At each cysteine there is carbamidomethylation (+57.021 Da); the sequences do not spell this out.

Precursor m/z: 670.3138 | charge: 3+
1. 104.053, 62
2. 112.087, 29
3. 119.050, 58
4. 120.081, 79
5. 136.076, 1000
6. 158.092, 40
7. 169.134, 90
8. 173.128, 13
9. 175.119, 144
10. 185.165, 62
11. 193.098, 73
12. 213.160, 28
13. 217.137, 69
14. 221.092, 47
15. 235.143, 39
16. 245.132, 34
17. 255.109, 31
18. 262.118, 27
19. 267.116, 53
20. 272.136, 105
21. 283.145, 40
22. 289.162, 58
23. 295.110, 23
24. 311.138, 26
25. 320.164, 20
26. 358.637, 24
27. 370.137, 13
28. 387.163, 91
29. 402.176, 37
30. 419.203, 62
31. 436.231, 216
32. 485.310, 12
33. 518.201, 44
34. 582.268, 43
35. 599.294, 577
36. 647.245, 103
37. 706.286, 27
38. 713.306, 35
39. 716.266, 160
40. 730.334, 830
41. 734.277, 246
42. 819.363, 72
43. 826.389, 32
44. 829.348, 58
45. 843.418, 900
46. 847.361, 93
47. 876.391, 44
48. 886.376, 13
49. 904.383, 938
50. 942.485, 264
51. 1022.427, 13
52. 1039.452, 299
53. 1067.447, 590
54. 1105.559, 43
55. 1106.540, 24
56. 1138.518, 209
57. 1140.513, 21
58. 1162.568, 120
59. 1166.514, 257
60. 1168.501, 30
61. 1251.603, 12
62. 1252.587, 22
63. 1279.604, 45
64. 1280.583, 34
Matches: {"RDDMESLGYVLMYFNR": "99%"}
Mods: none
Elemental formula: C88H133N23O27S2
Calculated mass: 2007.9183 Da
Backbone bonds with an ion: 14 of 15
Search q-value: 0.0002
Species: Homo sapiens
Residues the ladder does not order: R1-D2
Fragment annotation:
| m/z | ion |
|---|---|
| 136.08 | imm Y |
| 904.38 | b(8) |
| 843.42 | y(6) |
| 730.33 | y(5) |
| 1067.45 | b(9) |
| 599.29 | y(4) |
| 1039.45 | a(9) |
| 942.49 | y(7) |
| 1166.51 | b(10) |
| 734.28 | b(6) |
| 436.23 | y(3) |
| 1138.52 | a(10) |
| 716.27 | b(6)-18 |
| 175.12 | y(1) |
| 1162.57 | y(9) |
| 272.14 | b(2) |
| 647.25 | b(5) |
| 847.36 | b(7) |
| 387.16 | b(3) |
| 120.08 | imm F |
| 193.10 | int. GY-28 |
| 819.36 | a(7) |
| 217.14 | int. LM-28 |
| 419.20 | y(3)-17 |
| 104.05 | imm M |
| 185.17 | int. VL-28 |
| 829.35 | b(7)-18 |
| 289.16 | y(2) |
| 267.12 | int. MY-28 |
| 221.09 | int. GY |
| 1279.60 | b(11) |
| 876.39 | a(8) |
| 518.20 | b(4) |
| 582.27 | y(4)-17 |
| 1105.56 | y(8) |
| 158.09 | y(1)-17 |
| 283.15 | int. YF-28 |
| 713.31 | y(5)-17 |
| 245.13 | int. LM |
| 826.39 | y(6)-17 |
| 255.11 | b(2)-17 |
| 112.09 | imm R-17 |
| 213.16 | int. VL |
| 706.29 | a(6) |
| 262.12 | int. FN |
| 311.14 | int. YF |
| 358.64 | b(6)-18(2+) |
| 295.11 | int. MY |
| 370.14 | b(3)-17 |
| 886.38 | b(8)-18 |
| 1251.60 | a(11) |

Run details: Biological source: Homo sapiens. Affinity-based chemoproteomics was used to find protein targets of the G9a/GLP inhibitor UNC0638 and its inactive control UNC0737. A biotinylated UNC0638 analogue on streptavidin beads enriched binders from MCF7 or PBMC lysates pre-incubated with DMSO, UNC0638 or UNC0737 as competitors. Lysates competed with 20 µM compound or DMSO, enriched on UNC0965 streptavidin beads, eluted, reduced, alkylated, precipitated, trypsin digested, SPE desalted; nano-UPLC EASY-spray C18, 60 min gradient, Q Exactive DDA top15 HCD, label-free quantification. Conditions of this sample: strain: MCF7; material: whole cell lysate; extract: affinity pull-down on immobilised UNC0965 (biotinylated UNC0638). The enzyme used for digestion was trypsin. Mass spectrometer: Q Exactive. Charge deconvolution was applied to those fragments whose charge was readable.